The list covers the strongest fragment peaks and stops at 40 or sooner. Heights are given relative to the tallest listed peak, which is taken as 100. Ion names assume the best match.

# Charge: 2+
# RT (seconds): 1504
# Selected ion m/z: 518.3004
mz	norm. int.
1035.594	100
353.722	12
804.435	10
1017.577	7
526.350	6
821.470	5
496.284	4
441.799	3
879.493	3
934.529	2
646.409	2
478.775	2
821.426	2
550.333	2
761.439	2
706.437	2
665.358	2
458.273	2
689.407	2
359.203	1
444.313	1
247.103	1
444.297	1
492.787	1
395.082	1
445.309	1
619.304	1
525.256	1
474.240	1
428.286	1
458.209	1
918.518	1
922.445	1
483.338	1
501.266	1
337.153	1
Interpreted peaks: 353.722: y5 2+, 444.297: y3, 526.350: y4-NH3, 689.407: y5-NH3, 706.437: y5, 804.435: y6-NH3, 821.470: y6, 934.529: y7, 1035.594: precursor
Suggested sequence: TLDYVLRR (very high, 99%)
Mods: none
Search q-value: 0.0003
Protein: Outer membrane protein assembly factor BamA (bamA, A0A0H3C9L0)
Location: 376-383
Protein's organism: Caulobacter vibrioides
Order taken from the database: Y4-V5, L6-R8

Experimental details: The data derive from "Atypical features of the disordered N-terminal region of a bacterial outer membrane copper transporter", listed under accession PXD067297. The origin of the sample is Caulobacter vibrioides NA1000. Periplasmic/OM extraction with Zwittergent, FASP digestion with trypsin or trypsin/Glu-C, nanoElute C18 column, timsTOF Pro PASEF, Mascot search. Sample details: strain: NA1000; medium: PYE. Digest: trypsin. Acquisition was done on timsTOF Pro.